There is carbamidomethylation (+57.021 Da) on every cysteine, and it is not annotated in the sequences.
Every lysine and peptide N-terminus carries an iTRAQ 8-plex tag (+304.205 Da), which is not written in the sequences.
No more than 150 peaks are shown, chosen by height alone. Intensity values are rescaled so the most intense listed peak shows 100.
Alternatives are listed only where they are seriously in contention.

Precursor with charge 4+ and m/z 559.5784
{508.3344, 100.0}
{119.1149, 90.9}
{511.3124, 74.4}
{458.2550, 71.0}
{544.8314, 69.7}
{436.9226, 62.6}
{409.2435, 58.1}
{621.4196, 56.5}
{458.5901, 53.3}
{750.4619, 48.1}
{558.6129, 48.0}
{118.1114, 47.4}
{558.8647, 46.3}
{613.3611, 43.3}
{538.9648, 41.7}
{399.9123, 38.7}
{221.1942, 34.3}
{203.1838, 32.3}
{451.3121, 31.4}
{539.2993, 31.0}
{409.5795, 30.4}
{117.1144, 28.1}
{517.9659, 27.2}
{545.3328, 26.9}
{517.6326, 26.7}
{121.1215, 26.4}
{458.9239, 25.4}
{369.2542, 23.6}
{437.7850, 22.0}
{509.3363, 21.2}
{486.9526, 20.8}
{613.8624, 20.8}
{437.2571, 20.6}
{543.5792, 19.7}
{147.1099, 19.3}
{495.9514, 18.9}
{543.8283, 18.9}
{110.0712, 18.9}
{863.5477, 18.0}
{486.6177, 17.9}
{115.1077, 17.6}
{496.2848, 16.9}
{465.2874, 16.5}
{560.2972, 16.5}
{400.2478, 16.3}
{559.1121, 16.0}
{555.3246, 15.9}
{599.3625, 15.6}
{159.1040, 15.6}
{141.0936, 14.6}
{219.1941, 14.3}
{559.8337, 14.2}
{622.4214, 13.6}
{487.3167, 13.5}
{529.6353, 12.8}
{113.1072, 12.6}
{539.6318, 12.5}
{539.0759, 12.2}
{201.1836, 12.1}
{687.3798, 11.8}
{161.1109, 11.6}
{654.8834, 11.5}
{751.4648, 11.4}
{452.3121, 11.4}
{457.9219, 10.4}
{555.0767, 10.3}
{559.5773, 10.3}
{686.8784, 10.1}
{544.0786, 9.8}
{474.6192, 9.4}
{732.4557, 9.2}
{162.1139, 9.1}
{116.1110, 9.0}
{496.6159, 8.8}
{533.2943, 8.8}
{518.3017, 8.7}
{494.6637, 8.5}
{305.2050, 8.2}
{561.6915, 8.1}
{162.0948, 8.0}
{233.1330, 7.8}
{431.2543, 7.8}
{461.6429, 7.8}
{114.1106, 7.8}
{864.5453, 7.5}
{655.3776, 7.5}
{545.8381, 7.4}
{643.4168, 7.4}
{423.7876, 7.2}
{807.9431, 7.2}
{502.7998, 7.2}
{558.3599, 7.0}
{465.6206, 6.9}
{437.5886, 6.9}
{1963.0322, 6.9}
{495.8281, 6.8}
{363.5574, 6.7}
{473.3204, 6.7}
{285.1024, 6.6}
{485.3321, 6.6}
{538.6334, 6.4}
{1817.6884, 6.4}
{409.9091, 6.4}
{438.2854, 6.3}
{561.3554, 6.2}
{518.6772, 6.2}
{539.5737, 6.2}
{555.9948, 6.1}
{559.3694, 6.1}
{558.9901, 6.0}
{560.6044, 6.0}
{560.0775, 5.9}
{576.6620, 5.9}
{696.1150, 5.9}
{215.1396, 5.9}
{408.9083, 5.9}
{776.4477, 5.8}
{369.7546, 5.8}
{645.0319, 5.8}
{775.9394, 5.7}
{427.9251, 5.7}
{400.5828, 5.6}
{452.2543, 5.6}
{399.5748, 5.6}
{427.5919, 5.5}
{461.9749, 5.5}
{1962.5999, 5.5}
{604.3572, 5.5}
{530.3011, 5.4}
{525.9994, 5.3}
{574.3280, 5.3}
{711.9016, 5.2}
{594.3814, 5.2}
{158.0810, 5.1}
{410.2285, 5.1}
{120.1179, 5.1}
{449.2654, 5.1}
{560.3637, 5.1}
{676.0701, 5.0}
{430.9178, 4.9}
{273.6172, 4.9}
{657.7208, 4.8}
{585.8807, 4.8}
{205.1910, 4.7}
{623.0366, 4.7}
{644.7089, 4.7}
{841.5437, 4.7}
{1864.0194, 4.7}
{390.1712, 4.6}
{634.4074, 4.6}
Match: KHVDHM(+15.99)IELGK
Assignment confidence: 99%
Elemental formula: C78[13C]21H167N26[15N]3O26S
Error: -5.7 ppm
Share of listed intensity explained: 57%
Backbone bonds with an ion: 10 of 10
Neutral mass: 2234.284 Da
Matched peaks: 110.0712 is immonium H, 113.1072 is reporter, 114.1106 is reporter, 115.1077 is reporter, 116.1110 is reporter, 117.1144 is reporter, 118.1114 is reporter, 119.1149 is reporter, 120.1179 is reporter, 121.1215 is reporter, 285.1024 is int. HM(+15.99), 305.2050 is cleaved tag, 363.5574 is b4+++, 369.2542 is b1++, 369.7546 is b1++ M+1, 390.1712 is int. M(+15.99)IE, 409.2435 is b5+++, 409.5795 is b5+++ M+1, 409.9091 is b5+++ M+2, 437.7850 is b2++, 438.2854 is b2++ M+1, 451.3121 is y1+, 452.3121 is y1+ M+1, 458.2550 is b6+++, 458.5901 is b6+++ M+1, 458.9239 is b6+++ M+2, 487.3167 is b3++, 495.9514 is b7+++, 496.2848 is b7+++ M+1, 496.6159 is b7+++ M+2, 508.3344 is y2+, 509.3363 is y2+ M+1, 538.9648 is b8+++, 539.2993 is b8+++ M+1, 539.6318 is b8+++ M+2, 543.5792 is precursor-CH4SO++++, 543.8283 is precursor-CH4SO++++ M+1, 544.0786 is precursor-CH4SO++++ M+2, 544.8314 is b4++, 545.3328 is b4++ M+1, 545.8381 is b4++ M+2, 555.0767 is precursor-H2O++++, 555.3246 is precursor-NH3++++, 559.5773 is precursor++++, 559.8337 is precursor++++ M+1, 560.0775 is precursor++++ M+2, 574.3280 is y7++, 576.6620 is b9+++, 604.3572 is b5-H2O++, 613.3611 is b5++, 613.8624 is b5++ M+1, 621.4196 is y3+, 622.4214 is y3+ M+1, 686.8784 is b6++, 687.3798 is b6++ M+1, 732.4557 is y4-H2O+, 750.4619 is y4+, 751.4648 is y4+ M+1, 807.9431 is b8++, 863.5477 is y5+, 864.5453 is y5+ M+1

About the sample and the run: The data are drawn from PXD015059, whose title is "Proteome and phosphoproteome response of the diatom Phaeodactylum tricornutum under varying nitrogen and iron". The sample under study is from Phaeodactylum tricornutum. Conditions of this sample: material: cells; fraction: fraction 3. Analysis was carried out on LTQ Orbitrap Velos.